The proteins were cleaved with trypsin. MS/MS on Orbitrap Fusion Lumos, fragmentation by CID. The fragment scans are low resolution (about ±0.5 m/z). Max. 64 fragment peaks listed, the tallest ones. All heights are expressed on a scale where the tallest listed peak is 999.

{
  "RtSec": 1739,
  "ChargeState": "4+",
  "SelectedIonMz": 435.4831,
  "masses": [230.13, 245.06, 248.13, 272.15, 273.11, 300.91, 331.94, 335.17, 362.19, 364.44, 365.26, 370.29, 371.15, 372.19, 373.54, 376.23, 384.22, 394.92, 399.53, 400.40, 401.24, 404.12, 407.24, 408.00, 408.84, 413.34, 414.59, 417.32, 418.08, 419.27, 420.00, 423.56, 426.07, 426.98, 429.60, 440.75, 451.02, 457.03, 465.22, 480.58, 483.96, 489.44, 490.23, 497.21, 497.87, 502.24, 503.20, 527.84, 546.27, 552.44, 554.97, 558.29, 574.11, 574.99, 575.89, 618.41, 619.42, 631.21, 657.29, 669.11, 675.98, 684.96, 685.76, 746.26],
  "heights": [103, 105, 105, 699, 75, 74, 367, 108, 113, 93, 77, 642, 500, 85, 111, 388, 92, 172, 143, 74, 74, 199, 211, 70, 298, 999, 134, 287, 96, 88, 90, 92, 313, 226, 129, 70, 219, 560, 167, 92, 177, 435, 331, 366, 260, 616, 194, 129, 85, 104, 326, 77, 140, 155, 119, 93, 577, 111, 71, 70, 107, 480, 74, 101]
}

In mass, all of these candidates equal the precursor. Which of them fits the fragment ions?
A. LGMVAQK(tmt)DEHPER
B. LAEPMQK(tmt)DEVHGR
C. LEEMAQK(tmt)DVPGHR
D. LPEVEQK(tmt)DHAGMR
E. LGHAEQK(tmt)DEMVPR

Answer: E

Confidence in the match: very high
Identified fragments:
y2	272.15
y4	502.24
y5	631.21
y6	746.26
y7++	552.44
b7++	497.21
b7+++	331.94
b8++	554.97
b8+++	370.29
b9++	619.42
b9+++	413.34
b10++	684.96
b10+++	457.03
y4 13C	503.20